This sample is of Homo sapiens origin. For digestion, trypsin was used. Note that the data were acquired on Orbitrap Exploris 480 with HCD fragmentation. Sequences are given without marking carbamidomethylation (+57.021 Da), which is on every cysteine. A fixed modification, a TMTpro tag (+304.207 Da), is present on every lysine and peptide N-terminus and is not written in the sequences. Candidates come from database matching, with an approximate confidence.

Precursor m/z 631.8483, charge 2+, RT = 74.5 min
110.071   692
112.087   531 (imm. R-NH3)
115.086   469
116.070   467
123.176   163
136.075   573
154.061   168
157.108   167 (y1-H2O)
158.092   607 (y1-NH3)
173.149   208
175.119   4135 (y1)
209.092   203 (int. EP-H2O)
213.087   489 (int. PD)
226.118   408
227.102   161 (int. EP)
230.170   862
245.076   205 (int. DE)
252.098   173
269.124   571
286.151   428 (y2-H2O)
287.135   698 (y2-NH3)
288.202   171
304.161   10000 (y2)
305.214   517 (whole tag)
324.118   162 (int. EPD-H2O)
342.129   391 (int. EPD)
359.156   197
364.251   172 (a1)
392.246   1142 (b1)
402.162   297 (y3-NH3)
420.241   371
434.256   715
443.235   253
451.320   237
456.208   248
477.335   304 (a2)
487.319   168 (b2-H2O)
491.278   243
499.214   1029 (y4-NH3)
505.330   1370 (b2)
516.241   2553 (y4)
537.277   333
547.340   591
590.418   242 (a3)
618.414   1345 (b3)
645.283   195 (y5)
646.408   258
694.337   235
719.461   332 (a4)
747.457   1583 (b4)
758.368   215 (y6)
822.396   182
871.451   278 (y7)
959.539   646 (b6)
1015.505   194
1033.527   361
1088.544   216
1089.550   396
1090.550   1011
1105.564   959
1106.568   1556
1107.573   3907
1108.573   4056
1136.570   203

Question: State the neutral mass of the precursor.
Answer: Mass (neutral) 1261.682 Da, computed as (m/z − 1.00728) × 2.

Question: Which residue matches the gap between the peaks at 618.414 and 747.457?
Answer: The spacing comes out at 129.043. That corresponds to glutamate (E), residue mass 129.043.

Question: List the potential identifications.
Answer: SLLEPDER (confidence 0.99)

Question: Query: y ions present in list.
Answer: y1, y2, y4, y5, y6 and y7.

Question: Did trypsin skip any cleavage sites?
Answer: No missed cleavages.

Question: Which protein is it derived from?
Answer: Isoform 6 of Titin (TTN, Q8WZ42-6), residues 5221 to 5228.

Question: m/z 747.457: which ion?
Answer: mz=747.457; ion=b4; description=the first 4 residues (SLLE), charge 1+